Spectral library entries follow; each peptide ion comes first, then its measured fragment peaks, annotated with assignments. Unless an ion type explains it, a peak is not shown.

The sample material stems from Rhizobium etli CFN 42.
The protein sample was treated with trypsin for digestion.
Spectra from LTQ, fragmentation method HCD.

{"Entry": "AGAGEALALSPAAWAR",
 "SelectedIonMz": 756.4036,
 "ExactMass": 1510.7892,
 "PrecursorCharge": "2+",
 "peaks": {"129.066": [111, "b2"],"175.120": [222, "y1"],"200.104": [1000, "b3"],"671.365": [245, "y6"],"758.397": [360, "y7"],"871.481": [424, "y8"],"942.518": [598, "y9"],"1055.602": [333, "y10"],"1126.641": [247, "y11"]}}
Match probability: 99%

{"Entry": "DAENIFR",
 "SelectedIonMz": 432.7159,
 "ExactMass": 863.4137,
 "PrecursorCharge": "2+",
 "peaks": {"120.081": [404, "Imm-F"],"158.093": [76, "y1-NH3"],"159.077": [1000, "a2"],"175.120": [490, "y1"],"187.072": [363, "b2"],"244.094": [97, "internal EN"],"305.162": [136, "y2-NH3"],"322.188": [455, "y2"],"435.273": [244, "y3"],"532.290": [90, "y4-NH3"],"549.316": [728, "y4"],"660.348": [160, "y5-H2O"],"661.336": [113, "y5-NH3"],"678.359": [835, "y5"]}}
Match probability: 99%

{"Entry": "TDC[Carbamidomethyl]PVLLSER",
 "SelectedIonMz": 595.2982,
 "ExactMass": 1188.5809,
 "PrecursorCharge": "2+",
 "peaks": {"133.044": [320, "Imm-C(cam)"],"175.120": [135, "y1"],"189.087": [56, "a2"],"217.083": [111, "b2"],"357.160": [60, "internal C[Carbamidomethyl]PV"],"377.114": [119, "b3"],"391.195": [120, "y3"],"407.246": [82, "y7²⁺"],"478.256": [52, "y8-H2O²⁺"],"487.261": [162, "y8²⁺"],"504.279": [175, "y4"],"617.362": [261, "y5"],"716.432": [135, "y6"],"813.485": [1000, "y7"],"973.516": [148, "y8"]}}
Match probability: 99%